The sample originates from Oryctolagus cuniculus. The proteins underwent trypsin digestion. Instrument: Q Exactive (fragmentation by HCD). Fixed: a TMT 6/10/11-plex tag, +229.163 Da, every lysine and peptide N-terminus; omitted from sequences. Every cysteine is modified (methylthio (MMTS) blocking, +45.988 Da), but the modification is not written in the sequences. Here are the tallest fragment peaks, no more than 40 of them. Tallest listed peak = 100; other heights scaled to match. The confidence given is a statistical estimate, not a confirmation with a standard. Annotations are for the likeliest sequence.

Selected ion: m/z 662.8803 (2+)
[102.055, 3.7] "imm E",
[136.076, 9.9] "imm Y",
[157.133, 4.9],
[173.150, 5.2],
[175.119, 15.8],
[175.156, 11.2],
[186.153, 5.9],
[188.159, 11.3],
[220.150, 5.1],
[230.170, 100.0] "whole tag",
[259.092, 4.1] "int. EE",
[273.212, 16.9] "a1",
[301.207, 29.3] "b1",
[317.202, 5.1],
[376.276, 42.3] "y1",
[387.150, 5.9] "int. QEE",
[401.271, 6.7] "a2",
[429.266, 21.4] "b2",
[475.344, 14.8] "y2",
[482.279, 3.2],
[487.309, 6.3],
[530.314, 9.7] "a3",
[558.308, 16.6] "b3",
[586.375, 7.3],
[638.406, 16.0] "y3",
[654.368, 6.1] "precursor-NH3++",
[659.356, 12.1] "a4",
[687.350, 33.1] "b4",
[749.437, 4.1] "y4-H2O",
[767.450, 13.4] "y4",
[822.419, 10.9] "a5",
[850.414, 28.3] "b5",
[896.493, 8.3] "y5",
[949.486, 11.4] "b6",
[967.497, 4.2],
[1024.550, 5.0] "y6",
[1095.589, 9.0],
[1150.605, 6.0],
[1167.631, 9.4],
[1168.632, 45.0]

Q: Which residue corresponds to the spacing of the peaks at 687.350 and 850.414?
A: Observed 163.064, residue mass 163.063, matched to tyrosine (Y).

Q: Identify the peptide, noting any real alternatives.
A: AQEEYVK (confidence 99%)

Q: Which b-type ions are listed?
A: b1, b2, b3, b4, b5 and b6.

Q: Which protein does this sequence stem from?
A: Fructose-bisphosphate aldolase A (ALDOA, P00883), residues 324 to 330.

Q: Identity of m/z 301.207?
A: The m/z 301.207 peak is b1, meaning the first residue (A), charge 1+.

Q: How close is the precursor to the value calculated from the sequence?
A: Since the calculated m/z is 662.8793, the error works out to +1.5 ppm.